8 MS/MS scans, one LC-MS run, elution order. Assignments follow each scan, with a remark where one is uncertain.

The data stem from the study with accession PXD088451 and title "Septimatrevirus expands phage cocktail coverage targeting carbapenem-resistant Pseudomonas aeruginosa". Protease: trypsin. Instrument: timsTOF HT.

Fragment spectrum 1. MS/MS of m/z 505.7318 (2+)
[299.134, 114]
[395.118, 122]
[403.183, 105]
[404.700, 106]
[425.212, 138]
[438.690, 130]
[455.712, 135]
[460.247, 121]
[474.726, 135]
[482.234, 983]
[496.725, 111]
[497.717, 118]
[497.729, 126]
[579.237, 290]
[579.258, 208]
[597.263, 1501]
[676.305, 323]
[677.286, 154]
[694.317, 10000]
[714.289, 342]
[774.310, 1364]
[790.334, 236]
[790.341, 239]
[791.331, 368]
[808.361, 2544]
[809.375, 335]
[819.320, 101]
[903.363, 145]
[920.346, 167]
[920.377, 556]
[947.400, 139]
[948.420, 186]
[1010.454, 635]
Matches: {"TTNPDGSYR": "very strong, 99%"}
Modified residues: none; Share of listed intensity explained: 78%; From protein: Tail fiber protein (A0A6M4B7C7); Protein positions: 521-529; Specificity: one end was not made by the enzyme
Annotated peaks:
| m/z | ion |
|---|---|
| 299.134 | y5 2+ |
| 425.212 | y3 |
| 482.234 | y4 |
| 496.725 | p-H2O 2+ |
| 579.258 | y5-H2O |
| 597.263 | y5 |
| 676.305 | y6-H2O |
| 677.286 | y6-NH3 |
| 694.317 | y6 |
| 790.341 | y7-H2O |
| 791.331 | y7-NH3 |
| 808.361 | y7 |
| 819.320 | b8-NH3 |
| 1010.454 | p |

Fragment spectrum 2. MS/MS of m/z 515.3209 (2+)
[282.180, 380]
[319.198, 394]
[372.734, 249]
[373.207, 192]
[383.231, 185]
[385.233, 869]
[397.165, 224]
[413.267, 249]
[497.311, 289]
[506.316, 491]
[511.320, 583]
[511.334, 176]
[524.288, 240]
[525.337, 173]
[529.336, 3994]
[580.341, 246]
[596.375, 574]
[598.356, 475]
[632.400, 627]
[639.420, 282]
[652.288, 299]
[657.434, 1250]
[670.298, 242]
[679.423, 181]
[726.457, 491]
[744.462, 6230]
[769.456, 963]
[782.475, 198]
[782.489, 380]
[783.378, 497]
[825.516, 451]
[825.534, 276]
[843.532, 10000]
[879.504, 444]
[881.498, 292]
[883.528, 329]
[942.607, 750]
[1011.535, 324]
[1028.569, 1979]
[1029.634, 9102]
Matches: {"SVVSKPLATK": "very strong, 99%"}
Modified residues: none; Share of listed intensity explained: 80%; From protein: Tail fiber protein (A0A6M4BD05); Protein positions: 41-50; Specificity: one end was not made by the enzyme
Annotated peaks:
| m/z | ion |
|---|---|
| 282.180 | internal PLA |
| 319.198 | y3 |
| 372.734 | y7 2+ |
| 373.207 | b4 |
| 383.231 | b8-NH3 2+ |
| 413.267 | y8-H2O 2+ |
| 506.316 | p-H2O 2+ |
| 511.320 | y5-H2O |
| 529.336 | y5 |
| 580.341 | b6-H2O |
| 598.356 | b6 |
| 639.420 | y6-H2O |
| 657.434 | y6 |
| 726.457 | y7-H2O |
| 744.462 | y7 |
| 782.475 | b8 |
| 825.516 | y8-H2O |
| 843.532 | y8 |
| 883.528 | b9 |
| 942.607 | y9 |
| 1029.634 | p |

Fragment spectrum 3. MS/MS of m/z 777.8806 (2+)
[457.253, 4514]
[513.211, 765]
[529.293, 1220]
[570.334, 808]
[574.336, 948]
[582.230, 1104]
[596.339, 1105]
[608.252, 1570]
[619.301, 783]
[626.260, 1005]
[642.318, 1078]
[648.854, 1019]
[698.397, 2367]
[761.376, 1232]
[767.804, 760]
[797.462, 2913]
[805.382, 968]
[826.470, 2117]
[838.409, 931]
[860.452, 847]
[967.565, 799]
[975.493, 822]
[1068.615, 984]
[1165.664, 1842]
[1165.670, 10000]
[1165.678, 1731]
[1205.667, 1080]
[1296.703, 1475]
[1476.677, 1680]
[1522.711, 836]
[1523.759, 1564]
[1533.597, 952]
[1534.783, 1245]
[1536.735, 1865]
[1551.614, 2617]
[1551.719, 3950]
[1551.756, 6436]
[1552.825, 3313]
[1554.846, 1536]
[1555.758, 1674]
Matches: {"QTWN[Ammonia-loss]SEPLSPVEGK": "very weak, 25%", "Q[Ammonia-loss]TWNSEPLSPVEGK": "very weak, 10%"}
Localization is not certain.
Annotated peaks for the first candidate:
| m/z | ion |
|---|---|
| 513.211 | b4 |
| 529.293 | y5 |
| 582.230 | b5-H2O |
| 826.470 | y8 |

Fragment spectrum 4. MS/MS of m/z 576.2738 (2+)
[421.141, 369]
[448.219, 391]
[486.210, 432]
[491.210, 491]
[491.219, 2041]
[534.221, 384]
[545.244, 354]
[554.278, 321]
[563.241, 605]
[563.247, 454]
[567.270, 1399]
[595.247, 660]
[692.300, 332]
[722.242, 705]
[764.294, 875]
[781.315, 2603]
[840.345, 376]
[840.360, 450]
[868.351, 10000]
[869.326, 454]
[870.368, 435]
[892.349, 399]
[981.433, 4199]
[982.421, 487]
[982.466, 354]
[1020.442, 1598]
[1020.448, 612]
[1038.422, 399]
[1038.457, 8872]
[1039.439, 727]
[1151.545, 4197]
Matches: {"LGLSW[Dioxidation]DWDK": "strong, 90%"}
Modified residues: dioxidation on W5; Share of listed intensity explained: 81%
Annotated peaks:
| m/z | ion |
|---|---|
| 448.219 | y3 |
| 491.219 | y7 2+ |
| 534.221 | internal LSW[Dioxidation]D |
| 545.244 | y4-H2O |
| 563.247 | y4 |
| 567.270 | p-H2O 2+ |
| 764.294 | y5-NH3 |
| 781.315 | y5 |
| 868.351 | y6 |
| 981.433 | y7 |
| 1020.442 | y8-H2O |
| 1038.457 | y8 |
| 1151.545 | p |

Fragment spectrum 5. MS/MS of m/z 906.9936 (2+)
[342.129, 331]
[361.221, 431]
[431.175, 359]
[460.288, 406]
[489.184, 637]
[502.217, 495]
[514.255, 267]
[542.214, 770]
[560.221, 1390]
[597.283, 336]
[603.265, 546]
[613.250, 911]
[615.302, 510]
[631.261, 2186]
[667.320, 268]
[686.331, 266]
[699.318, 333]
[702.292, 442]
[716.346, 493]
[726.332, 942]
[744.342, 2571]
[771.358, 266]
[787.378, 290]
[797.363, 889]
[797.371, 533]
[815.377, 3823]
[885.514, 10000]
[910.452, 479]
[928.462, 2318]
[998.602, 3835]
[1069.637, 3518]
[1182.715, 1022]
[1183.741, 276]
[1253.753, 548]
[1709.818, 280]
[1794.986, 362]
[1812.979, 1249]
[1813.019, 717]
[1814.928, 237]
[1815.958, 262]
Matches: {"ETEEAALALPSQLVSVR": "very strong, 99%"}
Modified residues: none; Share of listed intensity explained: 86%; Specificity: one end was not made by the enzyme
Annotated peaks:
| m/z | ion |
|---|---|
| 342.129 | b3-H2O |
| 361.221 | y3 |
| 431.175 | internal TEEA |
| 460.288 | y4 |
| 489.184 | b4 |
| 542.214 | b5-H2O |
| 560.221 | b5 |
| 603.265 | a6 |
| 613.250 | b6-H2O |
| 631.261 | b6 |
| 716.346 | a7 |
| 726.332 | b7-H2O |
| 744.342 | b7 |
| 787.378 | a8 |
| 797.371 | b8-H2O |
| 815.377 | b8 |
| 885.514 | y8 |
| 910.452 | b9-H2O |
| 928.462 | b9 |
| 998.602 | y9 |
| 1069.637 | y10 |
| 1182.715 | y11 |
| 1253.753 | y12 |
| 1812.979 | p |

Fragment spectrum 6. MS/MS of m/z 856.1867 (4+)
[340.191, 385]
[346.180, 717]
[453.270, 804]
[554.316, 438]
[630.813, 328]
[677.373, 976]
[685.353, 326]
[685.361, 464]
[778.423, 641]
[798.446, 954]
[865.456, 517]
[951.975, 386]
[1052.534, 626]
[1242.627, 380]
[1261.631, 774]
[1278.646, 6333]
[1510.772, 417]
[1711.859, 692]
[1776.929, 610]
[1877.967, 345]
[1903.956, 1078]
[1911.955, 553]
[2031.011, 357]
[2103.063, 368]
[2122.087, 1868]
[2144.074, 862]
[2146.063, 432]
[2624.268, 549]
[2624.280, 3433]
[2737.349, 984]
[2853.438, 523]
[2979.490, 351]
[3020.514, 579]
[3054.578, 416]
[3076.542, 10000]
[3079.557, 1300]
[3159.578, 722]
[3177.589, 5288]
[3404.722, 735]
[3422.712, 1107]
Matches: no reliable match

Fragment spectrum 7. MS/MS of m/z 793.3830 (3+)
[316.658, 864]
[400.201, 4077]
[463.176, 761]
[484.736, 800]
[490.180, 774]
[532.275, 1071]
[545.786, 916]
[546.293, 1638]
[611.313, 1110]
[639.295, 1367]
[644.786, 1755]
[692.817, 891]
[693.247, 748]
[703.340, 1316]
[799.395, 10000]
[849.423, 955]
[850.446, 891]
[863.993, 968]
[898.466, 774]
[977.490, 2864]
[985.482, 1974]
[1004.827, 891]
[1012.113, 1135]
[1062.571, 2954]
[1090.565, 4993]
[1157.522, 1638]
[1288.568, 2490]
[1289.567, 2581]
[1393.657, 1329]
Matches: {"IN[Ammonia-loss]GYHAPLGAIMGDWPAPDNSAK": "very weak, 35%"}
Annotated peaks:
| m/z | ion |
|---|---|
| 400.201 | y8 2+ |
| 484.736 | y9-NH3 2+ |
| 490.180 | internal MGDW |
| 545.786 | b11 2+ |
| 611.313 | b12 2+ |
| 639.295 | b6 |
| 644.786 | y12 2+ |
| 692.817 | y13-NH3 2+ |
| 799.395 | y8 |
| 849.423 | b8 |
| 977.490 | b10 |
| 985.482 | y9 |
| 1062.571 | a11 |
| 1090.565 | b11 |
| 1157.522 | y11 |
| 1288.568 | y12 |
| 1289.567 | y12 iso1 |
| 1393.657 | b14 |

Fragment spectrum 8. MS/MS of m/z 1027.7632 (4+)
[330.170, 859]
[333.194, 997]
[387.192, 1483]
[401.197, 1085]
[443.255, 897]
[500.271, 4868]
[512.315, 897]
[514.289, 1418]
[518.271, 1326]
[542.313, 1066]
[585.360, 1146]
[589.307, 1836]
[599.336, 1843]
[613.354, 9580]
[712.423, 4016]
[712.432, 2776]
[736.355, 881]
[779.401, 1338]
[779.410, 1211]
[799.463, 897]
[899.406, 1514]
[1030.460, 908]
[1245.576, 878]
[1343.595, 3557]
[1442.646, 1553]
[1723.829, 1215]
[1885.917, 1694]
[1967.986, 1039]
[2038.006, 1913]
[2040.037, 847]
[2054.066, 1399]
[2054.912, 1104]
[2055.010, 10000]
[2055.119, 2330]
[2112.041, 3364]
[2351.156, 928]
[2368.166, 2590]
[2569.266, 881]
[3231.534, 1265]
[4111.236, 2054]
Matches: no peptide assigned